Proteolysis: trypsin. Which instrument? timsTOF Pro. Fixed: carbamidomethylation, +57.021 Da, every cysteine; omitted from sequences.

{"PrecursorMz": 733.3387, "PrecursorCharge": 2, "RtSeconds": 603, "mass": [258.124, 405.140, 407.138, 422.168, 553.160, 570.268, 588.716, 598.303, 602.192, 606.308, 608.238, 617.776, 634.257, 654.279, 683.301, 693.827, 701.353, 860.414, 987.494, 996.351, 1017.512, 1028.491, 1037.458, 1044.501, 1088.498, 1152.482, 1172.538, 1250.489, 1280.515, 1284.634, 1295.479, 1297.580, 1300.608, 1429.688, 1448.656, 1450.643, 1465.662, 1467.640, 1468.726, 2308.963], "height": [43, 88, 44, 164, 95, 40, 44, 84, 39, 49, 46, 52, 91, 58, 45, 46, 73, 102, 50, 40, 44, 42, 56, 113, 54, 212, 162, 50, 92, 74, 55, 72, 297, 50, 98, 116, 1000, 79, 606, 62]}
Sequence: GQKPGEGYNIQQM(ox)
Confidence in the match: tentative
Lower-ranked matches: none
Observed mass: 1464.663 Da
Annotated peaks:
  405.140 y3-NH3
  422.168 y3
  1044.501 b10
  1088.498 y10-CH4SO
  1152.482 y10
  1300.608 b12